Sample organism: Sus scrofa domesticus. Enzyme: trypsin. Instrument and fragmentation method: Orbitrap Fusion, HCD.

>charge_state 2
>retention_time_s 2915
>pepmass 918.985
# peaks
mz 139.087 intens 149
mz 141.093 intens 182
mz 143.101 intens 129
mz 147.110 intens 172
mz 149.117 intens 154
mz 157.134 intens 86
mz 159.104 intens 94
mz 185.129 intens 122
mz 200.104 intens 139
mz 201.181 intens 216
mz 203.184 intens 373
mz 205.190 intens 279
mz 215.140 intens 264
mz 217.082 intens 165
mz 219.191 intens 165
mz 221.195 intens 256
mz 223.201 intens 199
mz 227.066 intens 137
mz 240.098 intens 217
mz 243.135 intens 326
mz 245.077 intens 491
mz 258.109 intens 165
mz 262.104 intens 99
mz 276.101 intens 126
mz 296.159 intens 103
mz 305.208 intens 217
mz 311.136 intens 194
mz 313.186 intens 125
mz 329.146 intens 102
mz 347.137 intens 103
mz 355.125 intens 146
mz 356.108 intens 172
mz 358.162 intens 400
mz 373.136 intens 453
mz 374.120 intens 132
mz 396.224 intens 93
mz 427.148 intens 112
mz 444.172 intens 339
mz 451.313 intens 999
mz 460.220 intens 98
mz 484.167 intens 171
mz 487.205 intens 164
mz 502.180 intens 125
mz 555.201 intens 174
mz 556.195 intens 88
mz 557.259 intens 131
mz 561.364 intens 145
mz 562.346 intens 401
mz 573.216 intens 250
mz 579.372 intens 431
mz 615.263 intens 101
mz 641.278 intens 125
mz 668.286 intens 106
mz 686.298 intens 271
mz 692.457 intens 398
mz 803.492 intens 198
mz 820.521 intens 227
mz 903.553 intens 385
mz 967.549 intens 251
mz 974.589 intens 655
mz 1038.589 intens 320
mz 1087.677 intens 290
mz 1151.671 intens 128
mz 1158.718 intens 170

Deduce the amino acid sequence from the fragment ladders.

The precursor sits at m/z 918.985 with charge 2+, so the neutral mass is 1835.955 Da.

The y series is read from the C-terminus and starts from water plus a proton (19.018):
y1 451.313: +432.295 = K(+304.21)
y2 579.372: +128.059 = Q
y3 692.457: +113.085 = L/I
y4 820.521: +128.064 = Q
y5 967.549: +147.028 = M(+15.99)
y6 1038.589: +71.040 = A
y7 1151.671: +113.082 = L/I
From the last y ion to the whole peptide (MH+): 685.29 = a gap, left open

b series, read from the N-terminus, beginning at a proton (1.007):
b2 243.135: +242.128 = perhaps E + L/I (order unknown)
b3 358.162: +115.027 = D
b4 487.205: +129.043 = E
b5 615.263: +128.058 = Q
b6 686.298: +71.035 = A

Combined: <242.128>DEQALAM(ox)QLQK(itraq8). These steps give only the mass of each gap. Any L could be I.

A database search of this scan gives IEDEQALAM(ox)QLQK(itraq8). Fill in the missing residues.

242.128 Da is IE, whose residues add up to 242.127.
Calculated mass 1835.961 Da; observed 1835.955 Da.

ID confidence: high
Identified fragments:
- y1+, 451.313
- y2+, 579.372
- y3+, 692.457
- y4+, 820.521
- y5+, 967.549
- y6+, 1038.589
- y7+, 1151.671
- b2+, 243.135
- b3+, 358.162
- b4+, 487.205
- b5+, 615.263
- b6+, 686.298
- y2-H2O+, 561.364
- y2-NH3+, 562.346
- y4-NH3+, 803.492
- y5-CH4SO+, 903.553
- y6-CH4SO+, 974.589
- y7-CH4SO+, 1087.677
- y8-CH4SO+, 1158.718
- b6-H2O+, 668.286
- a2+, 215.140
- internal EQA-H2O, 311.136
- internal QAL, 313.186
- internal EQA, 329.146
- internal AM(ox)Q, 347.137
- internal DEQ-H2O, 355.125
- internal EDE-H2O, 356.108
- internal DEQ, 373.136
- internal EDE, 374.120
- internal DEQA, 444.172
- internal LAM(ox)Q, 460.220
- internal EDEQ, 502.180